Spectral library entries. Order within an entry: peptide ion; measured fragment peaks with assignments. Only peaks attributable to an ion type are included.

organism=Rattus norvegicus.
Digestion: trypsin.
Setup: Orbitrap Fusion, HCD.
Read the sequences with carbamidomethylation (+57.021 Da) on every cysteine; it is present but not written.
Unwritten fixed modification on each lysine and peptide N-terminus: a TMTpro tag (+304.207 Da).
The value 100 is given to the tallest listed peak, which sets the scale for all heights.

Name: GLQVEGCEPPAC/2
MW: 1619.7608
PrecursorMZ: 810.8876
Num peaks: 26
141.10 5 int(PA-CO)
167.12 3 int(PP-CO)
169.10 8 int(PA)
179.05 25 y1
195.11 11 int(PP)
250.09 15 y2
266.15 15 int(PPA)
305.21 14 whole tag
347.10 3 int(EGC)
347.14 46 y3
362.24 14 b1
444.19 100 y4
447.32 5 a2
475.32 20 b2
575.38 6 a3
603.38 39 b3
674.45 5 a4
702.45 16 b4
831.49 11 b5
832.49 11 b5 isotope
888.51 6 b6
1020.54 6 a7
1021.55 6 a7 isotope
1048.54 6 b7
1149.59 4 a8
1177.58 6 b8
Chance of being right: 99%

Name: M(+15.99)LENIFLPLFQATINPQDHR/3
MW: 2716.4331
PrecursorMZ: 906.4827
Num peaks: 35
120.08 64 Imm-F
175.12 22 y1
183.15 40 int(LP-CO)
211.14 29 int(LP)
244.09 7 int(EN)
276.13 10 int(FQ)
294.17 11 y2-H2O
305.21 13 whole tag
312.18 100 y2
358.21 11 int(FLP)
427.20 7 y3
452.25 32 b1
486.27 20 int(PLFQ)
565.33 18 b2
635.29 8 y5-NH3
652.32 30 y5
694.38 18 b3
744.42 15 b4-CH4SO
766.36 23 y6
808.42 71 b4
857.50 26 b5-CH4SO
879.44 18 y7
893.51 8 a5
921.50 63 b5
980.49 15 y8
1004.57 21 b6-CH4SO
1051.53 23 y9
1068.57 38 b6
1117.65 12 b7-CH4SO
1161.57 6 y10-H2O
1162.56 6 y10-NH3
1179.58 14 y10
1181.66 31 b7
1326.65 13 y11
1536.78 23 y13
Chance of being right: 99%

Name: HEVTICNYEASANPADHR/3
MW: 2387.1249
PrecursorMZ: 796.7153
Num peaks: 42
136.08 8 Imm-Y
175.12 18 y1
221.64 7 b1++
275.08 11 int(CN)
286.16 32 b2++
293.11 4 int(YE)
294.17 5 y2-H2O
295.15 6 y2-NH3
305.21 7 whole tag
312.18 100 y2
335.70 30 b3++
377.21 81 b4-H2O++
386.22 42 b4++
414.28 5 a1
433.76 16 b5-H2O++
438.14 5 int(CNY)
442.27 23 b1
442.76 7 b5++
522.78 11 b6++
571.32 30 b2
578.27 4 y5-NH3
579.80 13 b7++
595.29 20 y5
642.39 4 a3
661.33 10 b8++
670.38 28 b3
692.31 3 y6-NH3
709.34 10 y6
753.42 14 b4-H2O
771.43 19 b4
780.37 8 y7
856.52 3 a5
866.51 7 b5-H2O
867.41 15 y8
884.52 13 b5
938.44 23 y9
1044.55 3 b6
1049.48 4 y10-H2O
1067.49 13 y10
1158.59 4 b7
1230.55 5 y11
1344.59 4 y12
Chance of being right: 99%

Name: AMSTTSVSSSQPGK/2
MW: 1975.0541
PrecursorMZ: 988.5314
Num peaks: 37
305.21 22 whole tag
348.26 13 a1
376.25 41 b1
451.32 24 y1
479.30 3 a2
507.29 17 b2
508.34 4 y2
566.33 4 a3
594.32 15 b3
605.39 100 y3
677.36 3 b4-H2O
695.37 10 b4
716.43 7 y4-NH3
733.45 3 y4
778.41 4 b5-H2O
796.42 9 b5
820.48 6 y5
855.46 4 a6
865.44 8 b6-H2O
883.45 10 b6
907.52 6 y6
954.52 2 a7
964.51 8 b7-H2O
965.51 8 b7-H2O isotope
980.03 3 precursor-NH3++
982.52 6 b7
983.52 6 b7 isotope
994.55 9 y7
1069.55 6 b8
1093.61 2 y8
1094.62 3 y8 isotope
1138.57 2 b9-H2O
1139.57 2 b9-H2O isotope
1180.65 3 y9
1181.65 3 y9 isotope
1225.60 3 b10-H2O
1371.68 3 b11
Chance of being right: 99%

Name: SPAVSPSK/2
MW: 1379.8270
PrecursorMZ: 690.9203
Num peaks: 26
141.10 3 int(PA-CO)
169.10 9 int(PA)
185.09 3 int(SP)
268.17 7 int(PAV)
305.21 25 whole tag
355.20 9 int(PAVS)
364.25 22 a1
392.25 100 b1
451.32 25 y1
532.34 10 a3
538.35 7 y2
560.34 40 b3
617.39 2 y3-H2O
631.41 13 a4
635.40 88 y3
659.40 37 b4
681.92 3 precursor-H2O++
704.43 4 y4-H2O
718.44 3 a5
722.44 60 y4
728.43 5 b5-H2O
746.44 30 b5
821.50 12 y5
892.54 4 y6
930.52 3 b7
989.59 43 y7
Chance of being right: 99%